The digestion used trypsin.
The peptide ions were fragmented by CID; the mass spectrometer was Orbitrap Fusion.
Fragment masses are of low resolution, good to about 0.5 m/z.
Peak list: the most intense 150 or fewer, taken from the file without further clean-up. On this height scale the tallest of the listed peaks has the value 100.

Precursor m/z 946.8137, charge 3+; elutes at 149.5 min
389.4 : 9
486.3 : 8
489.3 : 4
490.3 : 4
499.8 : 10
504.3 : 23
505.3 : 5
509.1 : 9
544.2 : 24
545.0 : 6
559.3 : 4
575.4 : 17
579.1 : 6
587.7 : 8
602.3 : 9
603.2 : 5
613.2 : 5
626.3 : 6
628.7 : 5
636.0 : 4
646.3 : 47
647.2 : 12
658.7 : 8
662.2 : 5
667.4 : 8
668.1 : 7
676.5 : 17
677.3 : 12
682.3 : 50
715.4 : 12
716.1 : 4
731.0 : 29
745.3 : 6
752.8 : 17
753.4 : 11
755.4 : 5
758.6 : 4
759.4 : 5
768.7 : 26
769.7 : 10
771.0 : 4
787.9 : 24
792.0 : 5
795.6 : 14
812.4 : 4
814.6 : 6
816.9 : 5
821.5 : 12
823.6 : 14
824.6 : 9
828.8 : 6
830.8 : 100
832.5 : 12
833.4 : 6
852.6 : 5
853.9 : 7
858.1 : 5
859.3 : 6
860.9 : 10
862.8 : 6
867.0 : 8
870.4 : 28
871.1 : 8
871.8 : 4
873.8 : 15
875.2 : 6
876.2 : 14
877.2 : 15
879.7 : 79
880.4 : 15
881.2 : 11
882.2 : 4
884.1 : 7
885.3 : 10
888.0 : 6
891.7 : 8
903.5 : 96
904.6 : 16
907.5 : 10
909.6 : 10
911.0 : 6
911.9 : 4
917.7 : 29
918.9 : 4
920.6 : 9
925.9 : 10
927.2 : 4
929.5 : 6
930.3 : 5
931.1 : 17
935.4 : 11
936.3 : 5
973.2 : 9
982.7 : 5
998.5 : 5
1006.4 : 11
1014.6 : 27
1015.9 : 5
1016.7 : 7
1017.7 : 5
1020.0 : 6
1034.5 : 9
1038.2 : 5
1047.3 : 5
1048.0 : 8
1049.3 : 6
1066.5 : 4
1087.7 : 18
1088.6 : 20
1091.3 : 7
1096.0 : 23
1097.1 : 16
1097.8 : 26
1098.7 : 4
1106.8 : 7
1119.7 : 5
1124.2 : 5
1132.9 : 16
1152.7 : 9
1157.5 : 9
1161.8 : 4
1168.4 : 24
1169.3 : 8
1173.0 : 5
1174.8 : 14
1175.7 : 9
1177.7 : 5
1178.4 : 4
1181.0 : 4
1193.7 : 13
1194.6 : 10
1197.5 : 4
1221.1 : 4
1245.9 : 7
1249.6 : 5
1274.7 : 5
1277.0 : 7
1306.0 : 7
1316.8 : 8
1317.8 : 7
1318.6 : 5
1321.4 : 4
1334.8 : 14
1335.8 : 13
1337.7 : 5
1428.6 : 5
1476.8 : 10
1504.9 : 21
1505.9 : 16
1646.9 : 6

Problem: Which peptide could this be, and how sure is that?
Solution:
#1 [+229.1629]-C[+57.0215]VLLSTLASC[+57.0215]PDVSTEMVAADTLR [0.99]

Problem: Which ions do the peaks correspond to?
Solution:
* 389.4 = y3 +TLR
* 504.3 = y4 +D
* 575.4 = y5 +A
* 646.3 = y6 +A
* 745.3 = y7 +V
* 1193.7 = y11
* 1504.9 = y14 +PDV
* 752.8 = y14++
* 489.3 = b2 +[+229.1629]-C[+57.0215]V
* 602.3 = b3 +L
* 715.4 = b4 +L
* 903.5 = b6 +ST
* 1016.7 = b7 +L
* 1087.7 = b8 +A
* 1174.8 = b9 +S
* 1334.8 = b10 +C[+57.0215]
* 823.6 = b13++ +PDV
* 917.7 = b15++ +ST
* 1132.9 = b19++
* 1168.4 = b20++ +A
* 486.3 = y4-H2O
* 1316.8 = b10-H2O
* 973.2 = b16-H2O++
* 876.2 = y8 or y16++
* 505.3 = y4 isotope
* 904.6 = b6 isotope
* 1017.7 = b7 isotope
* 1194.6 = y11 isotope
* 1317.8 = b10-H2O isotope
* 1335.8 = b10 isotope
* 1505.9 = y14 isotope

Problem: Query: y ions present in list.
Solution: y3, y4, y5, y6, y7, y11 and y14.

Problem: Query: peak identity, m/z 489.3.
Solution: The ion b2 accounts for m/z 489.3: the first 2 residues (CV), charge 1+.

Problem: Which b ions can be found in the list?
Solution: b2, b3, b4, b6, b7, b8, b9, b10, b13, b15, b19 and b20.

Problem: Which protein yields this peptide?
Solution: CUB domain-containing protein (PAPYR_7795, A0ABQ8UC56), residues 386 to 409.